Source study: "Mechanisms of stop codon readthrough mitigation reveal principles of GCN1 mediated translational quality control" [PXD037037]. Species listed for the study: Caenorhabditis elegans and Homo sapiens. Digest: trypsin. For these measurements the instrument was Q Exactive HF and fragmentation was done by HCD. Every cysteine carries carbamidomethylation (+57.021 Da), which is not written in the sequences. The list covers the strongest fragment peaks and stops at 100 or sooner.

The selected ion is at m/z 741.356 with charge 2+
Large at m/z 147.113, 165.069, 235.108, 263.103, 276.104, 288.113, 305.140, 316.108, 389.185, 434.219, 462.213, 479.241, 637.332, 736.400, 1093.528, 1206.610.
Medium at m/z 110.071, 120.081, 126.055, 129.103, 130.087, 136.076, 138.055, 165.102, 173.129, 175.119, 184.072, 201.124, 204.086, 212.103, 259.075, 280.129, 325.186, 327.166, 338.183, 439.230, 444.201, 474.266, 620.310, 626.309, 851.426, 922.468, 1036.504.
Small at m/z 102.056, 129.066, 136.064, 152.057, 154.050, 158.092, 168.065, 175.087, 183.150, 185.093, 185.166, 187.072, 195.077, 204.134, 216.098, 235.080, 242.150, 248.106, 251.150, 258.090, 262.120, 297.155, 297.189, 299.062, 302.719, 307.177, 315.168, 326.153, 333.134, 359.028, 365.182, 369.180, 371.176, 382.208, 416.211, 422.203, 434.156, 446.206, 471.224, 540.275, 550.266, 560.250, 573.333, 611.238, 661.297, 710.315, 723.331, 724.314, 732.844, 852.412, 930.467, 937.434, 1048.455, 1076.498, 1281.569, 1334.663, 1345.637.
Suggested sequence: M[Oxidation]QLGNADVPTTRY
Confidence: 99%
Other contenders: -
Modifications: oxidation on M1; Elemental formula: C62H100N18O22S; Calculated mass: 1480.6980 Da; Matched intensity: 37%; Bond coverage: 11 of 12; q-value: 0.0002; Protein: Complex I-B14.7 (nduf-11, Q17512); Residues: 315-327; Protein's organism: Caenorhabditis elegans; Observed mass: 1480.697 Da; Order taken from the database: R12-Y13
Peaks accounted for:
136.076	imm(Y)
212.103	b2-64
248.106	a2
258.090	b2-18
259.075	b2-17
276.104	b2
325.186	b3-64
338.183	y2
371.176	b3-18
382.208	b4-64
389.185	b3
422.203	y3-17
439.230	y3
446.206	b4
540.275	y4
560.250	b5
620.310	y5-17
637.332	y5
732.844	precursor-17^2
736.400	y6
851.426	y7
922.468	y8
1036.504	y9
1076.498	y10-17
1093.528	y10
1206.610	y11
1334.663	y12